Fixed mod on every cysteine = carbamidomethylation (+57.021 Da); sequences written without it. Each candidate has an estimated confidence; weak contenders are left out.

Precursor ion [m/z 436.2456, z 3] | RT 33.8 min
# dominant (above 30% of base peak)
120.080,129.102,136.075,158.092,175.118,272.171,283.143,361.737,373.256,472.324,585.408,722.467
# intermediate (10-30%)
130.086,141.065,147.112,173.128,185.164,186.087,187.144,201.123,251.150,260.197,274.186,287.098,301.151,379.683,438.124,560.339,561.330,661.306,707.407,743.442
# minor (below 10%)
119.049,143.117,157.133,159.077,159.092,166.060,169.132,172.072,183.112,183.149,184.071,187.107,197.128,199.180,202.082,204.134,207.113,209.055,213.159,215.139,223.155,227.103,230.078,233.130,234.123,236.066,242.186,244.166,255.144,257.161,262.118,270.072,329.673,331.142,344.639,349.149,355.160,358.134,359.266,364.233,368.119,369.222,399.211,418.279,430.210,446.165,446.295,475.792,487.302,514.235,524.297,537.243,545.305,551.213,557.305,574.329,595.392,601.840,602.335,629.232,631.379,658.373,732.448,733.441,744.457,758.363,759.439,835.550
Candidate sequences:
#1 NAGNDIHLVVVR	99%
Mods: none
Formula: C56H95N19O17
Calculated monoisotopic mass: 1305.7153 Da
Precursor mass error: -0.3 ppm
Share of listed intensity explained: 32%
Bond coverage: 9 of 11
Fragment matches:
- a2, 158.092
- y1, 175.118
- b2, 186.087
- y2-NH3, 257.161
- y2, 274.186
- int. GND, 287.098
- int. AGND, 358.134
- y6++, 361.737
- int. IHL, 364.233
- y3, 373.256
- y7++, 418.279
- y4, 472.324
- y8++, 475.792
- y9-NH3++, 524.297
- y10++, 561.330
- y5, 585.408
- y6, 722.467
- y7, 835.550

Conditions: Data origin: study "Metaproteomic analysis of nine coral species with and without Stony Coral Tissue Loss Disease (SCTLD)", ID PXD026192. The sample: organism: Dichocoenia stokesii; material: coral nubbin (tissue with skeleton). Digestion of the proteins employed trypsin. Data acquired on Orbitrap Fusion Lumos.